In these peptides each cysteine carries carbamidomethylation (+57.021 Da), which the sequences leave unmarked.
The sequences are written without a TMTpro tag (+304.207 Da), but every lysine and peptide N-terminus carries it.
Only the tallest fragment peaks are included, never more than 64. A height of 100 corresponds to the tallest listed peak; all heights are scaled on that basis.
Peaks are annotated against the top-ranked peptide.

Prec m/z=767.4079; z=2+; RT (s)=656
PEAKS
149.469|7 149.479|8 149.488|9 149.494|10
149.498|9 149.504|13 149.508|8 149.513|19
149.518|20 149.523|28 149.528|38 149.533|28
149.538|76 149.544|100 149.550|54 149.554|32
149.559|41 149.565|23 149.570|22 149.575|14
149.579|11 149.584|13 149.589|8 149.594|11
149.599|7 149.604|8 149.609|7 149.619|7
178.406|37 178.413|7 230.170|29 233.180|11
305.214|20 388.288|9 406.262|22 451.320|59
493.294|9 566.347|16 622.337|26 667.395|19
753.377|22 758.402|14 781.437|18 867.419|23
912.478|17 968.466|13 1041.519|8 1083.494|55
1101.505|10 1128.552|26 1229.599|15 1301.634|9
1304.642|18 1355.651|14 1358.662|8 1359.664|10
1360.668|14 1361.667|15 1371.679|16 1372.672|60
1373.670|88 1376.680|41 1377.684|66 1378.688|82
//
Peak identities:
305.214	whole tag
406.262	b1
451.320	y1
493.294	b2
566.347	y2
622.337	b3
667.395	y3
753.377	b4
758.402	precursor-H2O++
781.437	y4
867.419	b5
912.478	y5
968.466	b6
1041.519	y6
1083.494	b7
1128.552	y7
Candidates: {"TSEMNTDK": 0.99}
Elemental formula: C51[13C]14H110N12[15N]4O23S
Explained intensity: 24%
From protein: 60S ribosomal export protein NMD3 (NMD3, Q96D46)
Order not shown by the fragments: none

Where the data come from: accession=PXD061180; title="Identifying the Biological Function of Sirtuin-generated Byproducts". Origin (species): Homo sapiens. enzyme=trypsin. Measured on Orbitrap Fusion Lumos (HCD).